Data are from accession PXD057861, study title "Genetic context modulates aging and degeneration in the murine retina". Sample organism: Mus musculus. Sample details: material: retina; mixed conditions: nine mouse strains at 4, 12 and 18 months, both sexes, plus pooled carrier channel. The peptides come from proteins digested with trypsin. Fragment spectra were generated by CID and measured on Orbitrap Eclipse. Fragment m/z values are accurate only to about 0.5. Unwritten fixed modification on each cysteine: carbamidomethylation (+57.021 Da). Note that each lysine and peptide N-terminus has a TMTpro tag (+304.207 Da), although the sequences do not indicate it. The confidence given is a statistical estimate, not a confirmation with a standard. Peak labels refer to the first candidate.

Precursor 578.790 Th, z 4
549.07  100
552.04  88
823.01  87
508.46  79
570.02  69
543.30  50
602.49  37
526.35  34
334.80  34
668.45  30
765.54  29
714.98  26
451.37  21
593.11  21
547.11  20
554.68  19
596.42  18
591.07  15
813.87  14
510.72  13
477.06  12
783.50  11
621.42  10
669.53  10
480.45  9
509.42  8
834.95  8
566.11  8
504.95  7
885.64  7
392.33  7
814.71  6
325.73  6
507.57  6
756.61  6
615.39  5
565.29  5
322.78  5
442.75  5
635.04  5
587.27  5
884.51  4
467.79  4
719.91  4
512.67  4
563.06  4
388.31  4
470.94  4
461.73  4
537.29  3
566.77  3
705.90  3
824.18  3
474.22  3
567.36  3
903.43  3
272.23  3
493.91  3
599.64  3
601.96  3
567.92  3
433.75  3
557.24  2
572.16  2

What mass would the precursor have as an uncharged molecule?
2311.131 Da = 4 × (m/z − 1.00728).

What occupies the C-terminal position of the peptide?
Lysine, K.

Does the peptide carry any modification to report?
No, there is none to report.

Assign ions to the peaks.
{"451.37": "y1 +K", "508.46": "y2 +G", "668.45": "y3 +C", "334.80": "y3^2", "783.50": "y4 +D", "884.51": "y5 +T", "834.95": "y12^2", "885.64": "y13^2 +T", "543.30": "b2 +TH", "635.04": "b9^2", "714.98": "b10^2 +C", "477.06": "b10^3", "765.54": "b11^2 +T", "510.72": "b11^3", "823.01": "b12^2 +D", "549.07": "b12^3", "602.49": "b13^3 +C", "621.42": "b14^3 +G", "813.87": "b12-H2O^2", "509.42": "y2 13C", "669.53": "y3 13C"}

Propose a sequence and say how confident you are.
THTGERPNACTDCGK (99%)

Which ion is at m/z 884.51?
m/z 884.51 is due to y5, that is, the last 5 residues (TDCGK), charge 1+.

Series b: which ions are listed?
b2, b9, b10, b11, b12, b13 and b14.